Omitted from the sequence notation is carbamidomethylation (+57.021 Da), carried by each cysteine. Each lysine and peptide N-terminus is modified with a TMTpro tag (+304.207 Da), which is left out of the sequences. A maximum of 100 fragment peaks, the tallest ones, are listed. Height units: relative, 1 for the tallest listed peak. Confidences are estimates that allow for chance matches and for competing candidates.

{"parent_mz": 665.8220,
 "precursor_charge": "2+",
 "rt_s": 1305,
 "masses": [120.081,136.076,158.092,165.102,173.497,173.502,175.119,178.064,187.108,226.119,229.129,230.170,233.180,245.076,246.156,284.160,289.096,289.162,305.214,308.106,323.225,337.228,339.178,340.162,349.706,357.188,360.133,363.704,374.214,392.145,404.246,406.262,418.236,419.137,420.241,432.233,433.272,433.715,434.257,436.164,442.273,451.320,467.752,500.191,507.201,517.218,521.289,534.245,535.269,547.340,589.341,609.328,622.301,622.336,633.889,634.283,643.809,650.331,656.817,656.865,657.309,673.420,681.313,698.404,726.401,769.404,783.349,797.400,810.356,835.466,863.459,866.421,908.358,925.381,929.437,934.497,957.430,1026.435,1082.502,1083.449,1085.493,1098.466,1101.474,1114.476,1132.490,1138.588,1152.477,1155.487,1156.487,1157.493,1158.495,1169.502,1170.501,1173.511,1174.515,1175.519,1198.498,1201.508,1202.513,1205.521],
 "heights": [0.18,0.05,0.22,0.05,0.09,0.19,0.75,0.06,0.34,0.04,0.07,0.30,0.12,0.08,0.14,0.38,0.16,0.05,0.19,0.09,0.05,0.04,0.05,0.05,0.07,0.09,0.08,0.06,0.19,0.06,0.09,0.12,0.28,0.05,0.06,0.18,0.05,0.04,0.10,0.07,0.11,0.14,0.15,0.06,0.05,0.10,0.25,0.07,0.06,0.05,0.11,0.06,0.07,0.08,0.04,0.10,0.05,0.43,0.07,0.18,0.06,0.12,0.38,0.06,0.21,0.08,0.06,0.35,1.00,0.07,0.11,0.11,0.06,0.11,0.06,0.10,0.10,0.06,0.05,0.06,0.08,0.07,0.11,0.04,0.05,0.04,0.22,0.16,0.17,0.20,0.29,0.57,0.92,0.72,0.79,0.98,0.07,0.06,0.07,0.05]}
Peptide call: TDEFCQAR
Confidence: almost certain, 99%
Chemical formula: C49[13C]7H88N14[15N]2O19S
Theoretical neutral mass: 1329.6308 Da
Intensity explained: 33%
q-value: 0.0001
Protein: LEM domain nuclear envelope protein 2 (Lemd2, A0ABK0LKT7)
Residues the ladder does not order: none
Assigned peaks:
120.081: imm(F)
158.092: y(1)-NH3
175.119: y(1)
229.129: y(2)-NH3
246.156: y(2)
305.214: cleaved tag
357.188: y(3)-NH3
360.133: int. CQA
374.214: y(3)
392.145: int. DEF
406.262: b(1)
436.164: int. FCQ
507.201: int. FCQA
517.218: y(4)-NH3
521.289: b(2)
534.245: y(4)
622.336: a(3)
650.331: b(3)
656.817: parent-H2O++
657.309: parent-NH3++
681.313: y(5)
769.404: a(4)
797.400: b(4)
810.356: y(6)
908.358: y(7)-NH3
925.381: y(7)
929.437: a(5)
957.430: b(5)
1085.493: b(6)

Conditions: Sample from Rattus norvegicus. The sample: material: whole brain. The peptides result from digestion with trypsin. Peptides were fragmented with HCD and the spectra were recorded on Orbitrap Fusion.